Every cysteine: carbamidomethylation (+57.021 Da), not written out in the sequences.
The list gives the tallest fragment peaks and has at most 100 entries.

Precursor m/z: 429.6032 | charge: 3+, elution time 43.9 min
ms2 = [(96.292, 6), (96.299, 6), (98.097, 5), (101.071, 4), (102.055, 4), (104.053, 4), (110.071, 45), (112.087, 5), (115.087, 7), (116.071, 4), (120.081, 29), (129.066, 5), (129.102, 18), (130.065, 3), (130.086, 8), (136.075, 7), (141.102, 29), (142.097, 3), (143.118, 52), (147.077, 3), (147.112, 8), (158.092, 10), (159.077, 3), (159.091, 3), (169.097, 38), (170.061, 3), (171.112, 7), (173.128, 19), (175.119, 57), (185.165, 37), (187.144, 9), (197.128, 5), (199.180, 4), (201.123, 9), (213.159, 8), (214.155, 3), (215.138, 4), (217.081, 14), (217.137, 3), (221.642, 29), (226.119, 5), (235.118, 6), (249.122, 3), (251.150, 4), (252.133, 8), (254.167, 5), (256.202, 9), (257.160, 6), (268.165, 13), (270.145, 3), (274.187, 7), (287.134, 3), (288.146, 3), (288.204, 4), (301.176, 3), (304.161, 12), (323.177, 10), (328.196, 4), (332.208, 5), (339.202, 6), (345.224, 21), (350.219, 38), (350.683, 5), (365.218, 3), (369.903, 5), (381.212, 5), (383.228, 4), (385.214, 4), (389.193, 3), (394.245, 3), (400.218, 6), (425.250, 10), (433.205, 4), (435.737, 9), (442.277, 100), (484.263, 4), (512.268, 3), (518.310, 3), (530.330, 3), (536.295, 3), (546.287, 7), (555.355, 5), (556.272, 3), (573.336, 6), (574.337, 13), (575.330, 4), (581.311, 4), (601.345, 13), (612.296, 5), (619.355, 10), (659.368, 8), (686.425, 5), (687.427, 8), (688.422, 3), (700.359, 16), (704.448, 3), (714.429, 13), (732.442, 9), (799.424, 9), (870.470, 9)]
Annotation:
| m/z | ion |
|---|---|
| 110.07 | immonium H |
| 112.09 | immonium R-NH3 |
| 141.10 | internal PA-CO |
| 143.12 | internal AV-CO |
| 158.09 | y1-NH3 |
| 169.10 | internal PA |
| 171.11 | internal AV |
| 175.12 | y1 |
| 185.17 | a2 |
| 187.14 | internal TL-CO |
| 197.13 | internal TL-H2O |
| 213.16 | b2 |
| 215.14 | internal TL |
| 221.64 | y4^2+ |
| 235.12 | internal HP |
| 251.15 | internal LH |
| 252.13 | internal PAT-H2O |
| 257.16 | y2-NH3 |
| 268.17 | internal PAV |
| 270.15 | internal PAT |
| 274.19 | y2 |
| 301.18 | b6-H2O^2+ |
| 328.20 | y3-NH3 |
| 332.21 | b3-H2O |
| 345.22 | y3 |
| 350.22 | b3 |
| 383.23 | internal PATL |
| 425.25 | y4-NH3 |
| 442.28 | y4 |
| 518.31 | b5 |
| 555.36 | y5 |
| 601.35 | b6-H2O |
| 619.36 | b6 |
| 704.45 | a7 |
| 714.43 | b7-H2O |
| 732.44 | b7 |
Suggested sequence: VLHPATLLPAVR
Probability: 99%
Modifications: none
Theoretical neutral mass: 1285.7870 Da
Precursor mass error: +0.6 ppm
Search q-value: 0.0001
Neutral mass: 1285.788 Da
Order not fixed by the main ion series: V1-L2, P4-A5

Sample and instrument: The sample was prepared from Escherichia coli. The protease here was trypsin. Peptides were fragmented with HCD and the spectra were recorded on Q Exactive.